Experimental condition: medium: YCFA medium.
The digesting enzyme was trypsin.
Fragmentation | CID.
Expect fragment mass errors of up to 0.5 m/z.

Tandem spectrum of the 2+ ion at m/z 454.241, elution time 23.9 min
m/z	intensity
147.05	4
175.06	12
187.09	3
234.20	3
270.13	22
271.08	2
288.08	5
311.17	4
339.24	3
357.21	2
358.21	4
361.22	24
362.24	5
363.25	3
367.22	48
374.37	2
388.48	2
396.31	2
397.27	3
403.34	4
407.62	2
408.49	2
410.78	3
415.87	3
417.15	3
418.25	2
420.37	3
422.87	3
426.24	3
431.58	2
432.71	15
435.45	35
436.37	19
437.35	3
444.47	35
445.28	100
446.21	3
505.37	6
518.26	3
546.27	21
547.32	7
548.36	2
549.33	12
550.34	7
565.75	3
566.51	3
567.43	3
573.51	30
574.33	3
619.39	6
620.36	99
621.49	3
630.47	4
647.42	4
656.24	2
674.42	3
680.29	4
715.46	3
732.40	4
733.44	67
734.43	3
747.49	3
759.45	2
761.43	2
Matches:
- SSIN[Deamidated]GTLSK (confidence 0.99)
Chemical formula: C37H66N10O16
Cleavages seen: 5 of 8
Protein: RND related barrel-sandwich hybrid domain-containing protein (SAMN02745229_01088, A0A1M5WPN9)
Order not fixed by the main ion series: G5-L7
Peak labels:
175.06 b2
234.20 y2
270.13 b3-H2O
288.08 b3
367.22 y7²⁺
403.34 b4
445.28 precursor-H2O²⁺
505.37 y5
620.36 y6
621.49 y6+i
674.42 b7
715.46 y7-H2O
733.44 y7
734.43 y7+i
761.43 b8